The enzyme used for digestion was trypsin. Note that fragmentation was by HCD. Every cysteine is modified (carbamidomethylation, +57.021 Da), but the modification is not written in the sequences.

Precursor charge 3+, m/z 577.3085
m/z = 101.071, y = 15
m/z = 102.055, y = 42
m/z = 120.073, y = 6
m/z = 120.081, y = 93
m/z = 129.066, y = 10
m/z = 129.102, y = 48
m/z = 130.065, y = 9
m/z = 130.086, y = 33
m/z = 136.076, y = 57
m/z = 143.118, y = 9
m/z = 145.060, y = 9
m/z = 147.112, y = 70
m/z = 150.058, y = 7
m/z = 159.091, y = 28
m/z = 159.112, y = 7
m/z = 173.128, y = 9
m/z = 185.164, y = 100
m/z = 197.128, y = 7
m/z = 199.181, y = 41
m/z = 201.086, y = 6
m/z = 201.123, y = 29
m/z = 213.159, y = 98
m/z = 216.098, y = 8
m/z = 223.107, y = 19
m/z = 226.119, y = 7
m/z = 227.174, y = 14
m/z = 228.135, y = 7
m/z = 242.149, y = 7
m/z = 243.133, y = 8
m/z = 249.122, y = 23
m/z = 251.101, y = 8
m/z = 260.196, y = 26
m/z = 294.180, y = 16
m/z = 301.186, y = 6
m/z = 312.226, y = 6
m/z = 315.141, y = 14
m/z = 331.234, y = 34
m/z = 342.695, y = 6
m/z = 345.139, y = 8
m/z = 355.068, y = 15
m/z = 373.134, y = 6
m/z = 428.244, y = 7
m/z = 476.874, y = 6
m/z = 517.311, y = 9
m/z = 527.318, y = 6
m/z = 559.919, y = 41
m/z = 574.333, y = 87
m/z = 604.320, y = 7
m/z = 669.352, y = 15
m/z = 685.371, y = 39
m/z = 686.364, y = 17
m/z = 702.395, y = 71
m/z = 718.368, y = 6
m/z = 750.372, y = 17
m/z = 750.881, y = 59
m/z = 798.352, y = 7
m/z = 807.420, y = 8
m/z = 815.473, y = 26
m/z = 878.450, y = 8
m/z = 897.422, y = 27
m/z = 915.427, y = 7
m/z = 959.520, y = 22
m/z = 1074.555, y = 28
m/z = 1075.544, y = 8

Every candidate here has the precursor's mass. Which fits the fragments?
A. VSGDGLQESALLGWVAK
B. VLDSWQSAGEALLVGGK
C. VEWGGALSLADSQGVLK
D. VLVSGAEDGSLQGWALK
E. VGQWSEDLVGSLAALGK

D, peptide VLVSGAEDGSLQGWALK. b and y ion matches: 2 for A, 2 for B, 2 for C, 13 for D and 3 for E.

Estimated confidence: firm, 99%
Interpreted peaks:
147.112 y1 +K
260.196 y2 +L
331.234 y3 +A
517.311 y4 +W
574.333 y5 +G
702.395 y6 +Q
815.473 y7 +L
959.520 y9 +GS
1074.555 y10 +D
213.159 b2 +VL
312.226 b3 +V
527.318 b6 +SGA
915.427 b10
129.102 y1-H2O
130.086 y1-NH3
685.371 y6-NH3
750.372 y15-H2O 2+
807.420 y16-NH3 2+
897.422 b10-H2O
185.164 a2
129.066 int GA
145.060 int SG
173.128 int SL-CO
201.086 int AE
201.123 int SL
216.098 int SGA
242.149 int LQ
345.139 int SGAE
373.134 int GAED
101.071 Q immonium
102.055 E immonium
159.091 W immonium